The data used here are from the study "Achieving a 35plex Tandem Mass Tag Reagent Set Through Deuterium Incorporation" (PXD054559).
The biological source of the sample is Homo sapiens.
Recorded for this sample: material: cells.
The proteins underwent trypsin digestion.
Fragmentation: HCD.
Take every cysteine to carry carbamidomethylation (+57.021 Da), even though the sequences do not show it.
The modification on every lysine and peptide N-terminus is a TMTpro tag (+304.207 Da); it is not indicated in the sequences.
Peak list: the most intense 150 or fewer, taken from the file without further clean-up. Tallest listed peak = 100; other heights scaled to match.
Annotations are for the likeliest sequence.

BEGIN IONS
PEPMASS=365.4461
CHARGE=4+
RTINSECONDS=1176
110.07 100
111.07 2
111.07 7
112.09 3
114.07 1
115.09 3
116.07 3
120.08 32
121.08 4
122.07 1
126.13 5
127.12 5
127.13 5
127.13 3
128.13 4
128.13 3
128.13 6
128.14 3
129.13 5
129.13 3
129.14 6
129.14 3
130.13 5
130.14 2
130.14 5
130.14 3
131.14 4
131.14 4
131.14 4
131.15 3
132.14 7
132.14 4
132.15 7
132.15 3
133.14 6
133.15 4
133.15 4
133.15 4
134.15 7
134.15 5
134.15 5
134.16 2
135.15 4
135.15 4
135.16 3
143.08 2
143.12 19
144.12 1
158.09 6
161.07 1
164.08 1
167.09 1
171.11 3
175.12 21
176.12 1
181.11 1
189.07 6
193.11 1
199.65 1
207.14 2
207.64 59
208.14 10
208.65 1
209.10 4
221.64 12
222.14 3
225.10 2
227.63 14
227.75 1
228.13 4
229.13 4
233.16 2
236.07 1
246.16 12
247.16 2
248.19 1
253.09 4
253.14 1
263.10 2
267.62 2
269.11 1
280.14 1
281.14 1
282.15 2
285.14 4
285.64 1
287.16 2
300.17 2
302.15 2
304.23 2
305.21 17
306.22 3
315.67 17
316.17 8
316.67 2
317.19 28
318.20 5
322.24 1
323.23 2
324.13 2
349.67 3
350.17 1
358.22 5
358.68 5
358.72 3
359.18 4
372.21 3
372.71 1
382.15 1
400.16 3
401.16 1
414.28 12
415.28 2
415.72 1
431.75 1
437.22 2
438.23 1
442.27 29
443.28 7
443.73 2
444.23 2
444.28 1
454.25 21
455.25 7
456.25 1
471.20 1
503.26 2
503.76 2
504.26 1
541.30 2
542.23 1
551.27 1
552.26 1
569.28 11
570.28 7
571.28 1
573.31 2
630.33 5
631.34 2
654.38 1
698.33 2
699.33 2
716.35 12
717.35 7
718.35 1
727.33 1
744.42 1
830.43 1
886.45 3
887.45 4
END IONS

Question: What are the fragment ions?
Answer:
- 175.12: y1
- 246.16: y2
- 317.19: y3
- 454.25: y4
- 227.63: y4++
- 569.28: y5
- 285.14: y5++
- 716.35: y6
- 358.68: y6++
- 886.45: y8
- 443.73: y8++
- 442.27: b1
- 221.64: b1++
- 573.31: b2
- 287.16: b2++
- 630.33: b3
- 315.67: b3++
- 372.21: b4++
- 503.26: b6++
- 158.09: y1-NH3
- 229.13: y2-NH3
- 300.17: y3-NH3
- 437.22: y4-NH3
- 551.27: y5-H2O
- 552.26: y5-NH3
- 698.33: y6-H2O
- 349.67: y6-H2O++
- 414.28: a1
- 115.09: int AA-CO
- 143.08: int AA
- 143.12: int GL-CO
- 161.07: int MG-CO
- 171.11: int GL
- 181.11: int HA-CO
- 189.07: int MG
- 209.10: int HA
- 225.10: int DH-CO
- 253.09: int DH
- 263.10: int FD
- 280.14: int HAA
- 302.15: int MGL
- 324.13: int DHA
- 400.16: int FDH
- 471.20: int FDHA
- 110.07: immonium H
- 112.09: immonium R-NH3
- 120.08: immonium F
- 305.21: whole tag
- 126.13: reporter
- 127.12: reporter
- 127.13: reporter
- 127.13: reporter
- 128.13: reporter
- 128.13: reporter
- 128.13: reporter
- 128.14: reporter
- 129.13: reporter
- 129.13: reporter
- 129.14: reporter
- 129.14: reporter
- 130.13: reporter
- 130.14: reporter
- 130.14: reporter
- 130.14: reporter
- 131.14: reporter
- 131.14: reporter
- 131.14: reporter
- 131.15: reporter
- 132.14: reporter
- 132.14: reporter
- 132.15: reporter
- 132.15: reporter
- 133.14: reporter
- 133.15: reporter
- 133.15: reporter
- 133.15: reporter
- 134.15: reporter
- 134.15: reporter
- 134.15: reporter
- 134.16: reporter
- 135.15: reporter
- 135.15: reporter
- 135.16: reporter
- 111.07: immonium H M+1
- 121.08: immonium F M+1
- 144.12: int GL-CO M+1
- 176.12: y1 M+1
- 222.14: b1++ M+1
- 228.13: y4++ M+1
- 247.16: y2 M+1
- 285.64: y5++ M+1
- 306.22: whole tag M+1
- 316.17: b3++ M+1
- 316.67: b3++ M+2
- 318.20: y3 M+1
- 350.17: y6-H2O++ M+1
- 359.18: y6++ M+1
- 372.71: b4++ M+1
- 401.16: int FDH M+1
- 415.28: a1 M+1
- 438.23: y4-NH3 M+1
- 443.28: b1 M+1
- 444.23: y8++ M+1
- 444.28: b1 M+2
- 455.25: y4 M+1
- 503.76: b6++ M+1
- 504.26: b6++ M+2
- 570.28: y5 M+1
- 571.28: y5 M+2
- 631.34: b3 M+1
- 717.35: y6 M+1
- 718.35: y6 M+2

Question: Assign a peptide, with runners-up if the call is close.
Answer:
1. HMGLFDHAAR (secure)

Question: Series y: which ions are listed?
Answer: y1, y2, y3, y4, y5, y6 and y8.

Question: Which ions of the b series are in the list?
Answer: b1, b2, b3, b4 and b6.